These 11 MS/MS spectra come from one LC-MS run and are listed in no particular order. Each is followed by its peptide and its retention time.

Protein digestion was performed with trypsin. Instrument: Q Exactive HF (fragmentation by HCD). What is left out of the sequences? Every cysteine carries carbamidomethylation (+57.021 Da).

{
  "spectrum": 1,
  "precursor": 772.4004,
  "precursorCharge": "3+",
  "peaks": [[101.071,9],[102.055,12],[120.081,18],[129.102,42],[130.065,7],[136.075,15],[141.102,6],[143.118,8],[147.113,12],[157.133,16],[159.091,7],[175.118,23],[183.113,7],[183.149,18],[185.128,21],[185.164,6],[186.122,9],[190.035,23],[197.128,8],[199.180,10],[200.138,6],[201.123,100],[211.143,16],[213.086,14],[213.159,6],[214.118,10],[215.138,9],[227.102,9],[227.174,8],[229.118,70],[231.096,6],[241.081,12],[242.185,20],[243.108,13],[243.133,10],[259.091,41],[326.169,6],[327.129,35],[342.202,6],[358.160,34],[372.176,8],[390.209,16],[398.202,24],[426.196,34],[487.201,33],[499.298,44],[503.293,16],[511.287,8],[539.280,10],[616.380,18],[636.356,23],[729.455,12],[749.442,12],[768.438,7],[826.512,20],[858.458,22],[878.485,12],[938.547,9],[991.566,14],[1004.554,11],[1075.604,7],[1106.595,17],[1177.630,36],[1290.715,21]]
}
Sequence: DLEEIPDNVIADLEIHPVQR
ID confidence: almost certain, 99%
Close rivals: none
Labelled peaks:
y1 175.118
y4 499.298
y5 636.356
y6 749.442
y7 878.485
y8 991.566
y9 1106.595
y10 1177.630
y11 1290.715
y15²⁺ 858.458
b2 229.118
b3 358.160
b4 487.201
a2 201.123
int IA-CO 157.133
int IP-CO 183.149
int IA 185.128
int VI-CO 185.164
int NV-CO 186.122
int PV 197.128
int IP 211.143
int PD 213.086
int VI 213.159
int NV 214.118
int LE-CO 215.138
int EE-CO 231.096
int EE-H2O 241.081
int LE 243.133
int EE 259.091
int IPD 326.169
int PDN 327.129
int LEE 372.176
int PDNV 426.196
int PDNVI 539.280
imm. Q 101.071
imm. E 102.055
Elution time: 25.2 minutes

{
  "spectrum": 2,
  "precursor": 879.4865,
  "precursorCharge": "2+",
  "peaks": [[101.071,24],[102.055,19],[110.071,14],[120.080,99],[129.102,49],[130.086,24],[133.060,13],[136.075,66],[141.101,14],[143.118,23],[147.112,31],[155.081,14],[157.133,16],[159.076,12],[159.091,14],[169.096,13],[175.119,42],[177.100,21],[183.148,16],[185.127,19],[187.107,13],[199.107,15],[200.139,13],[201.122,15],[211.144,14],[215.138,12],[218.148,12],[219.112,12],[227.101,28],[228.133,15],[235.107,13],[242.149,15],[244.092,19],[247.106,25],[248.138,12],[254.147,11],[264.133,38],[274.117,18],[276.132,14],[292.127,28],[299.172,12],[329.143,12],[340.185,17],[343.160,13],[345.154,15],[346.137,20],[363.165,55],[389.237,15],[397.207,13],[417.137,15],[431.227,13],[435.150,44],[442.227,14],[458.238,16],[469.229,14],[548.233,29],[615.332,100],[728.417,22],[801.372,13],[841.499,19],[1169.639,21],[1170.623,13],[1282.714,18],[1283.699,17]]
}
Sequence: QYAILNDVLLPELEK
ID confidence: almost certain, 99%
Close rivals: none
Labelled peaks:
y1 147.112
y3 389.237
y5 615.332
y6 728.417
y7 841.499
y10 1169.639
y11 1282.714
b2 292.127
b3 363.165
y1-H2O 129.102
y1-NH3 130.086
b2-H2O 274.117
b3-H2O 345.154
b3-NH3 346.137
b4-H2O 458.238
b7-NH3 801.372
a1 101.071
a2 264.133
int NDV 329.143
int LPE 340.185
int LND 343.160
int LNDV 442.227
int PELE 469.229
imm. E 102.055
imm. Y 136.075
Elution time: 25.5 minutes

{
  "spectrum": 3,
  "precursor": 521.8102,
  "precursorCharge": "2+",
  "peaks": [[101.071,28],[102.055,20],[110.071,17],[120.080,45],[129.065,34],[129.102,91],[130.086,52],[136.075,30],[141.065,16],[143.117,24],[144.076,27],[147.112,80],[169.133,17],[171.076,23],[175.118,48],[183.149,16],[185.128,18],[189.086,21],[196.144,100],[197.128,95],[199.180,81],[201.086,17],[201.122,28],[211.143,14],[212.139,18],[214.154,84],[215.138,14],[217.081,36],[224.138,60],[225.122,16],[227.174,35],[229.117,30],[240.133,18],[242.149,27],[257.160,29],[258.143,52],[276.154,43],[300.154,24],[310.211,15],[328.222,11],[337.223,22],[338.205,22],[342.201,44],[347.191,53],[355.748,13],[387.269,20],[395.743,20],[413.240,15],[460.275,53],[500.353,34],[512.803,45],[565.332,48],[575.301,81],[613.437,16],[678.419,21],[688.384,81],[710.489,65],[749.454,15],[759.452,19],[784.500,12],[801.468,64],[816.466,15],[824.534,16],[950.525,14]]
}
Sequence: QLLLDLAEK
ID confidence: almost certain, 99%
Close rivals: none
Labelled peaks:
y1 147.112
y2 276.154
y3 347.191
y4 460.275
y5 575.301
y6 688.384
y7 801.468
b2 242.149
y1-H2O 129.102
y1-NH3 130.086
y2-H2O 258.143
b2-H2O 224.138
b2-NH3 225.122
b3-H2O 337.223
b3-NH3 338.205
b5-H2O 565.332
b6-H2O 678.419
b7-H2O 749.454
a1 101.071
a2 214.154
parent-H2O²⁺ 512.803
int LA 185.128
int LL-CO 199.180
int AE 201.086
int LD-CO 201.122
int LL 227.174
int LD 229.117
int DLA 300.154
int LLD 342.201
int LDLA 413.240
imm. E 102.055
Elution time: 19.9 minutes

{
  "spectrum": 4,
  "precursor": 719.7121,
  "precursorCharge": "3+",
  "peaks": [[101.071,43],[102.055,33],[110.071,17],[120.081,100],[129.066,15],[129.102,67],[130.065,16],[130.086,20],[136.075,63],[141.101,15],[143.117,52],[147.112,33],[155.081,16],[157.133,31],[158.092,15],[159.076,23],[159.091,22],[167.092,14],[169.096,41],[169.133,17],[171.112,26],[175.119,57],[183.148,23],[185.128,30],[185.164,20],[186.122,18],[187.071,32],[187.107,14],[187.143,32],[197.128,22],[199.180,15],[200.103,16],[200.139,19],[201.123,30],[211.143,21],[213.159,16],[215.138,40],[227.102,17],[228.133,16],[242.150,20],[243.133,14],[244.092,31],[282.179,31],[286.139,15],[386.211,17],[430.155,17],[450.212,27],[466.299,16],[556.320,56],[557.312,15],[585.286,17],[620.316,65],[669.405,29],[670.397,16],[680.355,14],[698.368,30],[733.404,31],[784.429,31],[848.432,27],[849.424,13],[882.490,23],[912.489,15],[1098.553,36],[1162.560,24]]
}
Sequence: LTDSPAILAIGEQDLGLQM[Oxidation]R
ID confidence: almost certain, 99%
Close rivals: none
Labelled peaks:
y1 175.119
y3 450.212
y5 620.316
y6 733.404
y7 848.432
y10 1162.560
b2 215.138
b6 585.286
b7 698.368
b9 882.490
y1-NH3 158.092
y3-CH4SO 386.211
y5-CH4SO 556.320
y6-CH4SO 669.405
y7-CH4SO 784.429
y8-CH4SO 912.489
y10-CH4SO 1098.553
b2-H2O 197.128
b7-H2O 680.355
a2 187.143
int AIG 242.150
int PAI 282.179
int DLG 286.139
int GEQD 430.155
int PAILA 466.299
imm. Q 101.071
imm. E 102.055
Elution time: 23.9 minutes

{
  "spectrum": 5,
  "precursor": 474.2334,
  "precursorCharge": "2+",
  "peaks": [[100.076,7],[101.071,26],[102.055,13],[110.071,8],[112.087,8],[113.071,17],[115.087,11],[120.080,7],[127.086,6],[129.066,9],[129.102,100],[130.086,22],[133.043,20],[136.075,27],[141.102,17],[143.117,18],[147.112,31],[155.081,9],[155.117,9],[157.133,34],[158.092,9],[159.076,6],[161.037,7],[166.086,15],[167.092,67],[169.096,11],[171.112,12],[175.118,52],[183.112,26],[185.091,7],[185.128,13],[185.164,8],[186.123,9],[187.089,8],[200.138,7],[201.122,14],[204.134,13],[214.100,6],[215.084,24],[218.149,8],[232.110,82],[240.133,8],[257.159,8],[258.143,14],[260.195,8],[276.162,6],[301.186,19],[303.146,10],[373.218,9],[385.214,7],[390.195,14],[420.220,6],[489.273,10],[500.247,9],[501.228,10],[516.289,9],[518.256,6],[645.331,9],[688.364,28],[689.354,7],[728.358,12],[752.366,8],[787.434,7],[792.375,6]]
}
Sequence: CVGIQNEK
ID confidence: almost certain, 98%
Close rivals: none
Labelled peaks:
y1 147.112
y3 390.195
y4 518.256
y6 688.364
y7 787.434
y1-H2O 129.102
y1-NH3 130.086
y2-H2O 258.143
y4-H2O 500.247
y4-NH3 501.228
y7-H2O²⁺ 385.214
a1 133.043
a2 232.110
imm. Q 101.071
imm. E 102.055
Elution time: 9.1 minutes

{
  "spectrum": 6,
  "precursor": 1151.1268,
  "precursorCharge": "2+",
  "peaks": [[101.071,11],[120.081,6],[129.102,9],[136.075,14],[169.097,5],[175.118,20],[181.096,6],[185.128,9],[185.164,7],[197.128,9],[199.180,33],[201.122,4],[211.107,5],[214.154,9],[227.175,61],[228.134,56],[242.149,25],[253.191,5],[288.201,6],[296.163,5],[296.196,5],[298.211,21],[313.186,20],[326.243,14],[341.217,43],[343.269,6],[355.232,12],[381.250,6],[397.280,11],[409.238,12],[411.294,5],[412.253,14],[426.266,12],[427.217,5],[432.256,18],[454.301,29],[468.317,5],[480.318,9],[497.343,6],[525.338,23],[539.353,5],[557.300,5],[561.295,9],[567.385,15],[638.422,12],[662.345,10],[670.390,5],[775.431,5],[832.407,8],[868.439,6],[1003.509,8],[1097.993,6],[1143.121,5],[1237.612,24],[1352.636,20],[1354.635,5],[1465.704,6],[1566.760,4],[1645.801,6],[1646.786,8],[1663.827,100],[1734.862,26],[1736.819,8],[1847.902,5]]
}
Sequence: LIVQLAPTIDSFNNLTEGSLR
ID confidence: almost certain, 99%
Close rivals: none
Labelled peaks:
y1 175.118
y2 288.201
y4 432.256
y5 561.295
y6 662.345
y7 775.431
y9 1003.509
y11 1237.612
y12 1352.636
y13 1465.704
y14 1566.760
y15 1663.827
y15²⁺ 832.407
y16 1734.862
b2 227.175
b3 326.243
b4 454.301
b5 567.385
b6 638.422
y15-H2O 1645.801
y15-NH3 1646.786
a2 199.180
int AP 169.097
int LA 185.128
int SL 201.122
int QL-CO 214.154
int VQ 228.134
int QL 242.149
int QLA 313.186
int IVQ 341.217
int VQLA 412.253
int PTID 427.217
imm. Q 101.071
imm. F 120.081
Elution time: 25.3 minutes

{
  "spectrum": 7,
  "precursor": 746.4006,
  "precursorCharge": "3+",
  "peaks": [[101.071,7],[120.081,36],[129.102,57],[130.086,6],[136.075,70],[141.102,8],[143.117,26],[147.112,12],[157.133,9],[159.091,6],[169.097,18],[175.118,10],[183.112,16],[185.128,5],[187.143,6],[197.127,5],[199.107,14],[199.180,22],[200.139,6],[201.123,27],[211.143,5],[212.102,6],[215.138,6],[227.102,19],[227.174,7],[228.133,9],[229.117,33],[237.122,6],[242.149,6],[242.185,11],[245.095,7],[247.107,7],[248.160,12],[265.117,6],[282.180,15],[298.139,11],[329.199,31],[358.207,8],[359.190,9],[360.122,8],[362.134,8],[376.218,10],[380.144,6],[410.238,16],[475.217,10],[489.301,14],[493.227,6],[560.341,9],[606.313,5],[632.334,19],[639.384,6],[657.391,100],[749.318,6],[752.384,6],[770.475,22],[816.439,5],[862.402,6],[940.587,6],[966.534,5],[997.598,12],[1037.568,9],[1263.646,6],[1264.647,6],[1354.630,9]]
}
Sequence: LDYTLKPM[Oxidation]DFGGIIPALQTK
ID confidence: almost certain, 99%
Close rivals: none
Labelled peaks:
y1 147.112
y2 248.160
y3 376.218
y4 489.301
y5 560.341
y6 657.391
y6²⁺ 329.199
y7 770.475
y9 940.587
y10 997.598
y15²⁺ 816.439
b2 229.117
b4 493.227
b5 606.313
b12 1354.630
y1-H2O 129.102
y1-NH3 130.086
y3-H2O 358.207
y3-NH3 359.190
y6-H2O 639.384
b4-H2O 475.217
a2 201.123
int PA-CO 141.102
int AL-CO 157.133
int PA 169.097
int AL 185.128
int TL-CO 187.143
int TL-H2O 197.127
int II-CO 199.180
int IP 211.143
int TL 215.138
int II 227.174
int GGI 228.133
int YT-CO 237.122
int LQ 242.149
int LK 242.185
int PM[Oxidation] 245.095
int YT-H2O 247.107
int YT 265.117
int IPA 282.180
int PM[Oxidation]D 360.122
int DYT-H2O 362.134
int DYT 380.144
int PALQ 410.238
imm. Q 101.071
imm. F 120.081
imm. Y 136.075
Elution time: 22.8 minutes

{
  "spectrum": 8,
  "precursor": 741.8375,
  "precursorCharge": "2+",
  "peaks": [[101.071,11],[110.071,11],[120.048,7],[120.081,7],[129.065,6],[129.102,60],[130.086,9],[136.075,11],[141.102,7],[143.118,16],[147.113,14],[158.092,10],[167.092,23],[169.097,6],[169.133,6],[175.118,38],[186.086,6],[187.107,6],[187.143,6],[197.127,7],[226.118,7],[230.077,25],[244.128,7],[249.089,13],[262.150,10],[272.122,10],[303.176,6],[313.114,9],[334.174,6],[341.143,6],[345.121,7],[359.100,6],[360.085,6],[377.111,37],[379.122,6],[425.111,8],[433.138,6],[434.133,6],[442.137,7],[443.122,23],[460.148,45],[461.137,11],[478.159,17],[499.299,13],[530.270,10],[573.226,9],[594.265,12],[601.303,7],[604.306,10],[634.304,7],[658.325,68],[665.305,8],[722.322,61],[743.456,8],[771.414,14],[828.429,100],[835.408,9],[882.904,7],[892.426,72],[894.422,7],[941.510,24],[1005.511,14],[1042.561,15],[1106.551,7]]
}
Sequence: DNM[Oxidation]TIGIGAGQM[Oxidation]SR
ID confidence: almost certain, 99%
Close rivals: none
Labelled peaks:
y1 175.118
y2 262.150
y5 594.265
y6 665.305
y7 722.322
y8 835.408
y9 892.426
y10 1005.511
y11 1106.551
b2 230.077
b3 377.111
b4 478.159
y1-NH3 158.092
y5-CH4SO 530.270
y6-CH4SO 601.303
y7-CH4SO 658.325
y8-CH4SO 771.414
y9-CH4SO 828.429
y10-CH4SO 941.510
y11-CH4SO 1042.561
b3-CH4SO 313.114
b3-H2O 359.100
b3-NH3 360.085
b4-H2O 460.148
b4-NH3 461.137
b5-H2O 573.226
int GAG 186.086
imm. Q 101.071
Elution time: 13.2 minutes

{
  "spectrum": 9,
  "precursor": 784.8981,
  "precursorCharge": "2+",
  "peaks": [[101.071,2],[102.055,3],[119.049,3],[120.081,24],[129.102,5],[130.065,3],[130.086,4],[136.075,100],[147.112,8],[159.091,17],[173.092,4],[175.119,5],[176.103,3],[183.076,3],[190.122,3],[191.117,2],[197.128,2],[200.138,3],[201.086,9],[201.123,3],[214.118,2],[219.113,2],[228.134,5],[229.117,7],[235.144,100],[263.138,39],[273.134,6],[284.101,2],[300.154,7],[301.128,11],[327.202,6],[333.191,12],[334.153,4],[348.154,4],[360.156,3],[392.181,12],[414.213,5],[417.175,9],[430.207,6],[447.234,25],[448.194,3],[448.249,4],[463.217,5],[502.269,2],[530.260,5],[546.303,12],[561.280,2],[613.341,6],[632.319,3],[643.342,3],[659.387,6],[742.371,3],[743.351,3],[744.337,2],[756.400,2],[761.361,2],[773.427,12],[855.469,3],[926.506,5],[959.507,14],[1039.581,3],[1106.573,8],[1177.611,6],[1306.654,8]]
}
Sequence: YVEAFWNLVNWK
ID confidence: almost certain, 99%
Close rivals: none
Labelled peaks:
y1 147.112
y2 333.191
y3 447.234
y4 546.303
y5 659.387
y6 773.427
y7 959.507
y8 1106.573
y9 1177.611
y10 1306.654
b2 263.138
b3 392.181
b4 463.217
y1-H2O 129.102
y1-NH3 130.086
y3-NH3 430.207
y6-NH3 756.400
a2 235.144
int EA-CO 173.092
int EA-H2O 183.076
int AF-CO 191.117
int NL-CO 200.138
int EA 201.086
int VE-CO 201.123
int VN 214.118
int AF 219.113
int NL 228.134
int VE 229.117
int WN-CO 273.134
int VEA 300.154
int WN 301.128
int NLV 327.202
int FW 334.153
int EAF 348.154
int WNL 414.213
int FWN 448.194
int FWNL 561.280
imm. E 102.055
imm. F 120.081
imm. Y 136.075
imm. W 159.091
Elution time: 26.9 minutes

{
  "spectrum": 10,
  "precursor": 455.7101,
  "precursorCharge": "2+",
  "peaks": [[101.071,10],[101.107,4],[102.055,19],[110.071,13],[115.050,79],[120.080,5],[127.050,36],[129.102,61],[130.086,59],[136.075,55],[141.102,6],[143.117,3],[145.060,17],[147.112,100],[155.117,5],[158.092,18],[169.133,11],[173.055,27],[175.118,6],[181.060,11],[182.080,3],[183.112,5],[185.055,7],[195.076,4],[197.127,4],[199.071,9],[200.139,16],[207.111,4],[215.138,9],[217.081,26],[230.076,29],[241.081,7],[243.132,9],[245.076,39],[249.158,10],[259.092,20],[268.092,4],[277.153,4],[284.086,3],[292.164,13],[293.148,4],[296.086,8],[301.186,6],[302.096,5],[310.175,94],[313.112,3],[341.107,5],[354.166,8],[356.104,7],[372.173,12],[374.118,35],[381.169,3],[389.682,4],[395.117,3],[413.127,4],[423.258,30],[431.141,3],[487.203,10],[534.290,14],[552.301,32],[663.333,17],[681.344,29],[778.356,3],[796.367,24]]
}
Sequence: GGDEELYK
ID confidence: almost certain, 99%
Close rivals: none
Labelled peaks:
y1 147.112
y2 310.175
y3 423.258
y4 552.301
y5 681.344
y6 796.367
b2 115.050
b3 230.076
y1-H2O 129.102
y1-NH3 130.086
y2-H2O 292.164
y2-NH3 293.148
y4-H2O 534.290
y5-H2O 663.333
y6-H2O 778.356
y6-H2O²⁺ 389.682
b4-H2O 341.107
int GD-CO 145.060
int GD 173.055
int EL-CO 215.138
int DE-CO 217.081
int EE-H2O 241.081
int EL 243.132
int DE 245.076
int LY-CO 249.158
int EE 259.092
int LY 277.153
int GDE-H2O 284.086
int GDE 302.096
int EEL-H2O 354.166
int EEL 372.173
int DEE 374.118
int GDEE 431.141
int DEEL 487.203
imm. K 101.107
imm. E 102.055
imm. Y 136.075
Elution time: 11.3 minutes

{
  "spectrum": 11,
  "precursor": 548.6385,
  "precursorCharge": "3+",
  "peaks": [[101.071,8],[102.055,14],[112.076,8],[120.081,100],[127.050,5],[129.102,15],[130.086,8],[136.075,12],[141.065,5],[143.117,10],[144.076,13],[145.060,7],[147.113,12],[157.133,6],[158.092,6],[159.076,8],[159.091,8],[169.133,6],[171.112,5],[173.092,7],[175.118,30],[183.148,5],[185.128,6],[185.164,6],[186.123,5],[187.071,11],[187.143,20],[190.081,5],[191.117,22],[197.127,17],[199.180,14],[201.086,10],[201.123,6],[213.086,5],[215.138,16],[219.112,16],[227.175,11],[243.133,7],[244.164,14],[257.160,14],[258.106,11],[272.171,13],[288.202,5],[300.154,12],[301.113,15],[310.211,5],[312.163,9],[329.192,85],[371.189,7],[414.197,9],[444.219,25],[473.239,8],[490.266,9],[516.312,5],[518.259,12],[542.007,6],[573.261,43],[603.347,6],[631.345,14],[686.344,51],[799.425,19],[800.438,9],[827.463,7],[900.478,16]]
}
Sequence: FAEGLLLTLLEDGPR
ID confidence: almost certain, 99%
Close rivals: none
Labelled peaks:
y1 175.118
y2 272.171
y3 329.192
y4 444.219
y5 573.261
y6 686.344
y7 799.425
y8 900.478
b2 219.112
b5 518.259
b6 631.345
y1-NH3 158.092
y3-NH3 312.163
b8-H2O 827.463
a2 191.117
a5 490.266
a6 603.347
int GL-CO 143.117
int EG-CO 159.076
int GL 171.112
int AE-CO 173.092
int EG 187.071
int LT-CO 187.143
int LT-H2O 197.127
int LL-CO 199.180
int AE 201.086
int LT 215.138
int LL 227.175
int LE 243.133
int AEG 258.106
int EGL 300.154
int AEGL 371.189
imm. E 102.055
imm. F 120.081
Elution time: 28.2 minutes